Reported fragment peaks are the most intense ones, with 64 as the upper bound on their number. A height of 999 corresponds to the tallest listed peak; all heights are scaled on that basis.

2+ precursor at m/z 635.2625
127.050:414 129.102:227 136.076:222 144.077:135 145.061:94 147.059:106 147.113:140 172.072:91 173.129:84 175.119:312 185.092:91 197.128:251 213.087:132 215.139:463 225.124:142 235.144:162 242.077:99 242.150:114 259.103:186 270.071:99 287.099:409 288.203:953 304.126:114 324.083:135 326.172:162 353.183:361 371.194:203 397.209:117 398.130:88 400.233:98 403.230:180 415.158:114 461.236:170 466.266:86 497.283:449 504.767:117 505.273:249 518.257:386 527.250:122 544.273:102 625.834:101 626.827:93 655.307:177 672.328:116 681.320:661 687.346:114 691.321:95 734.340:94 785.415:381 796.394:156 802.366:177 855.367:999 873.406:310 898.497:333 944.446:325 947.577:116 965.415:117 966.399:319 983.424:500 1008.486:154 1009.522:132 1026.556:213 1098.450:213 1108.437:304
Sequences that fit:
  [Carbamidomethyl]-NDQC[Carbamidomethyl]YEDIR, favoured, 75%
Precursor neutral mass: 1268.510 Da
Interpreted peaks: 175.12: y1 +R | 288.20: y2 +I | 403.23: y3 +D | 855.37: y6 +C[Carbamidomethyl]YE | 983.42: y7 +Q | 1098.45: y8 +D | 172.07: b1 +[Carbamidomethyl]-N | 287.10: b2 +D | 415.16: b3 +Q | 965.42: y7-18 | 966.40: y7-17 | 270.07: b2-17 | 398.13: b3-17 | 144.08: a1 | 259.10: a2 | 136.08: imm Y

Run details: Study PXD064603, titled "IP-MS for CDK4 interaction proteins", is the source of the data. In terms of species, the sample is from Homo sapiens. Flag immunoprecipitation-mass spectrometry was used to find proteins that interact with CDK4, seeking deubiquitinases that control CDK4 stability. HEK-293T cells were transfected with Flag-tagged CDK4 or an empty Flag vector and the anti-Flag pull-downs were compared. Conditions of this sample: strain: HEK-293T; material: cells; genotype: Flag empty vector; treatment: anti-Flag immunoprecipitation; time: 48 h after transfection; extract: Flag M2-agarose pull-down, SDS-PAGE. The digest was prepared with trypsin. Fragmentation by HCD; spectra measured on Orbitrap Fusion Lumos.